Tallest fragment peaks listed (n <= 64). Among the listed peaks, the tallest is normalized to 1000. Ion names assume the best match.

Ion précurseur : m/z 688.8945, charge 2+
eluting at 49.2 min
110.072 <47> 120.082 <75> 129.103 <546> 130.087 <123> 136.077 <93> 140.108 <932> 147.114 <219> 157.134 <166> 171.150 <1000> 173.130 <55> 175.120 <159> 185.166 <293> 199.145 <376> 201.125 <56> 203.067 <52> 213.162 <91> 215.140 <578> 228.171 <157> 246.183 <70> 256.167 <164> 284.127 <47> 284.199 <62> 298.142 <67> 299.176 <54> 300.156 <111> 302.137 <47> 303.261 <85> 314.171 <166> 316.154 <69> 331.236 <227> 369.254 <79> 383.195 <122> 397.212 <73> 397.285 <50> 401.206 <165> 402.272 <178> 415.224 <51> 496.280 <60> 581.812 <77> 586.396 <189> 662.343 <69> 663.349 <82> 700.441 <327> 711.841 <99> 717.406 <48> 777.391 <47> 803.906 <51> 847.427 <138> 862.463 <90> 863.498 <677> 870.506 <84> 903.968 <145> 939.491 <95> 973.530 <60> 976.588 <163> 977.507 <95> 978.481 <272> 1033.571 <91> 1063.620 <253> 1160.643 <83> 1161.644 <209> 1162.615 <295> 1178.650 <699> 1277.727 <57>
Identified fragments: 147.114: y1, 331.236: y2, 402.272: y3, 586.396: y4, 700.441: y5, 863.498: y6, 976.588: y7, 1063.620: y8, 1178.650: y9, 1277.727: y10, 199.145: b2, 314.171: b3, 401.206: b4, 129.103: y1-H2O, 130.087: y1-NH3, 1160.643: y9-H2O, 383.195: b4-H2O, 496.280: b5-H2O, 171.150: a2, 173.130: int SL-CO, 201.125: int SL, 203.067: int DS, 228.171: int K[Propionyl]A-CO, 256.167: int K[Propionyl]A, 284.127: int VDS-H2O, 298.142: int DSL-H2O, 302.137: int VDS, 316.154: int DSL, 415.224: int VDSL, 136.077: immonium Y
Best hit: VVDSLYNK[Propionyl]AK[Propionyl]K 90%
Modifications: propionylation on K8 and propionylation on K10
Molecular formula: C63H105N15O19
Calculated mass: 1375.7711 Da
Error: +2.4 ppm
Cleavages seen: 10 of 10
Measured neutral mass: 1375.774 Da
Stretches of unproven order: none

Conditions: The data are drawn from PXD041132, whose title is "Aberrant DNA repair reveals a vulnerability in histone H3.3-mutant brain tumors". The sample was sourced from Homo sapiens. Recorded for this sample: strain: U2OS; material: cells (histone gel bands from total extract). Enzymatic digestion was performed using trypsin. Mass spectrometer: Q Exactive HF. Fragmentation method: HCD.